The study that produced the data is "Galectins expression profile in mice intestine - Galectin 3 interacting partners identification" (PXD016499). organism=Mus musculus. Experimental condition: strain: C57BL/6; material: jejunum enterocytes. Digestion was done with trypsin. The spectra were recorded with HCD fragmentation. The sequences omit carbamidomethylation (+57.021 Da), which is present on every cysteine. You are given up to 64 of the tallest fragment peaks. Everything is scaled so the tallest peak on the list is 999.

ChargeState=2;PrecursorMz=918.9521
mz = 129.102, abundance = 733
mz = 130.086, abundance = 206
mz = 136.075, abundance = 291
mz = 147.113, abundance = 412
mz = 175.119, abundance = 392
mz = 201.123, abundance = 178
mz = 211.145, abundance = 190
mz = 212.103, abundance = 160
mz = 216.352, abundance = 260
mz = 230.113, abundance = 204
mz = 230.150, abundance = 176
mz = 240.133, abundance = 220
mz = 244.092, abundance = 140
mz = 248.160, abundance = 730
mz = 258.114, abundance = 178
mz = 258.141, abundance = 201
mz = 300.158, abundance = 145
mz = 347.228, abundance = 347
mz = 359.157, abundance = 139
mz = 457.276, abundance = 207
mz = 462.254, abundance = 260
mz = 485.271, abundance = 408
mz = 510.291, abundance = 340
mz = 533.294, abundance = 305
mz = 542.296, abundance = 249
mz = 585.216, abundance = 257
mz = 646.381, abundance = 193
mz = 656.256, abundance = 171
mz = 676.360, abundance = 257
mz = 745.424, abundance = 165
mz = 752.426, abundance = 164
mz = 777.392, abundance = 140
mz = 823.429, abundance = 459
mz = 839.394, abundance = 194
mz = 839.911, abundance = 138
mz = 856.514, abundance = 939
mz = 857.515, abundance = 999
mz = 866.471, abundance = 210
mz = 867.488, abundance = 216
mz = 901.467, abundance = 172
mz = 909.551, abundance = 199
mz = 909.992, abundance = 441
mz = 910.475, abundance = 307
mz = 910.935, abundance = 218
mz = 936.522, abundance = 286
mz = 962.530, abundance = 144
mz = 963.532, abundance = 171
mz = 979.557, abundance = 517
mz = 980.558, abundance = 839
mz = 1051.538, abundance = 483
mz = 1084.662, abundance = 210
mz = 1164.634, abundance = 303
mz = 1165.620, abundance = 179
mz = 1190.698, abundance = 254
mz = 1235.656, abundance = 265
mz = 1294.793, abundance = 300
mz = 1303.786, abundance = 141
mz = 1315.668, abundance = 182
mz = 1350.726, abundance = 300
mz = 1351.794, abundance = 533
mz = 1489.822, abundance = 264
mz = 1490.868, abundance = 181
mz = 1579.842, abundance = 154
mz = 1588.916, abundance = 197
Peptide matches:
  QETQDALDIFASETLR - 0.99
PTMs: none; Chemical formula: C78H125N21O30; Error: -0.3 ppm; Share of listed intensity explained: 18%; Bond coverage: 9 of 15; Protein match: Phospholipid-transporting ATPase IC (Atp8b1, Q148W0); Position in protein: 637-652; Species: Mus musculus; Order taken from the database: Q1-E2, Q4-D5, A11-L15
Fragment assignments:
y1	175.12
a2	230.11
b2	258.11
b3	359.16
b5-NH3	585.22
b6-NH3	656.26
y6	676.36
y7	823.43
y8	936.52
y9	1051.54
y10	1164.63
y11	1235.66
Apparently also in the isolation window: KEGGLGPLNIPLLADVTK, charge 2, m/z 918.04; its peaks: y1 147.11, y2 248.16, y3 347.23, y4 462.25, b5 485.27, y5 533.29, b6 542.30, y6 646.38, b8 752.43, y8 856.51, b9 866.47, b10 979.56